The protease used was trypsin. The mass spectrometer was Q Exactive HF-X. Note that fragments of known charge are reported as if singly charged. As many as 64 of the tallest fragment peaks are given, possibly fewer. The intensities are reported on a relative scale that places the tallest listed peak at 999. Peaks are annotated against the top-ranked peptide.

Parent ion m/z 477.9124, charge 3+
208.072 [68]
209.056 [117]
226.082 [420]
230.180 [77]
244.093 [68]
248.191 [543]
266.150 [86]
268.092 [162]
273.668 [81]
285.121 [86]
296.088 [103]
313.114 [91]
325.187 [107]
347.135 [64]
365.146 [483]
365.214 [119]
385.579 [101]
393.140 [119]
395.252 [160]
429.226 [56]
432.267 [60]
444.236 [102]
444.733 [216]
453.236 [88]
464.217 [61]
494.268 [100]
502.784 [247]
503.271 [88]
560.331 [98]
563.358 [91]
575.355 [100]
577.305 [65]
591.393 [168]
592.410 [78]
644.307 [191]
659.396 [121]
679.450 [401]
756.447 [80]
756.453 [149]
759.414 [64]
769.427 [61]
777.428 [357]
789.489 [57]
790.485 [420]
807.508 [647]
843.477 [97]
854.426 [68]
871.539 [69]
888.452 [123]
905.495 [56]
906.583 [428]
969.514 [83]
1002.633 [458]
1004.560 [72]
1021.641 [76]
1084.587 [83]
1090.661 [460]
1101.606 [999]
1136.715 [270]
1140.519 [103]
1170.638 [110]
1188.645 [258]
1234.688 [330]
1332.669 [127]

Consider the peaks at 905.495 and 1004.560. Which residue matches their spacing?
Gap 99.065: valine (V), residue mass 99.068.

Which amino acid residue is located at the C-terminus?
Lysine (K).

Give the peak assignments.
226.082 b2-H2O, 230.180 y2-H2O, 244.093 b2, 248.191 y2, 313.114 b3-H2O, 325.187 internal PVQ, 444.236 y7-H2O 2+, 444.733 y7-NH3 2+, 453.236 y7 2+, 494.268 y8-NH3 2+, 502.784 y8 2+, 577.305 y4, 592.410 y5-H3PO4, 679.450 y6-H3PO4, 759.414 y6-H2O, 777.428 y6, 807.508 y7-H3PO4, 888.452 y7-NH3, 905.495 y7, 906.583 y8-H3PO4, 1004.560 y8, 1084.587 y9-NH3, 1090.661 y10-H3PO4, 1101.606 y9, 1170.638 y10-H2O, 1188.645 y10

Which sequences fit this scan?
ENSPVQSIR[Label:13C(6)]S[Phospho]PK[Label:2H(4)] (very strong, 99%)

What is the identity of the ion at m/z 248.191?
The peak at m/z 248.191 is the ion y2, which here means the last 2 residues (PK), charge 1+.

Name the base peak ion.
At m/z 1101.606 the ion is y9, which denotes the last 9 residues (PVQSIRSPK), charge 1+.

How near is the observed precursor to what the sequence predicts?
A theoretical m/z of 477.9127 puts the error at -0.7 ppm.